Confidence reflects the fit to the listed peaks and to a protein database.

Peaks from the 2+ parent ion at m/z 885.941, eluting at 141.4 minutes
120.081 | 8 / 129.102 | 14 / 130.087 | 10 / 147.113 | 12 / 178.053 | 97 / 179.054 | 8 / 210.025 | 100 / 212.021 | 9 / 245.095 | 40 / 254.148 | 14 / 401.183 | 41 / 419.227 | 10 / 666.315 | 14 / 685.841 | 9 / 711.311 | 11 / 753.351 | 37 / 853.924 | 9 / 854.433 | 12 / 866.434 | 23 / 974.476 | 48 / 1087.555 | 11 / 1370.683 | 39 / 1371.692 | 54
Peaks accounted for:
y1	147.113
y9	974.476
y10	1087.555
y12	1370.683
y12^2+	685.841
b3	254.148
b4	401.183
b8	854.433
y1-NH3	130.087
b6-H2O	666.315
a2	129.102
y12 isotope	1371.692
Peptide: VGPM[+15.9949]PWLGPQTDESIK
Certainty: probable
PTMs: oxidation on M4; Formula: C79H123N19O25S; Calculated monoisotopic mass: 1769.8658 Da; Matched intensity: 44%; Bonds covered: 6 of 15; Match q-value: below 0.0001; From protein: Ferrochelatase, mitochondrial (FECH, P22830); Taxon: Homo sapiens; Neutral mass: 1769.867 Da

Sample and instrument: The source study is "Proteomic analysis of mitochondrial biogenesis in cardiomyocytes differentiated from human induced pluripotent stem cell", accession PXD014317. Organisms in this study: Homo sapiens and Mus musculus. Conditions of this sample: material: iPSC-derived cardiomyocytes; time: day 105 of differentiation; extract: mitochondria-enriched protein extract. The proteins were cleaved with trypsin. Source instrument: Q Exactive.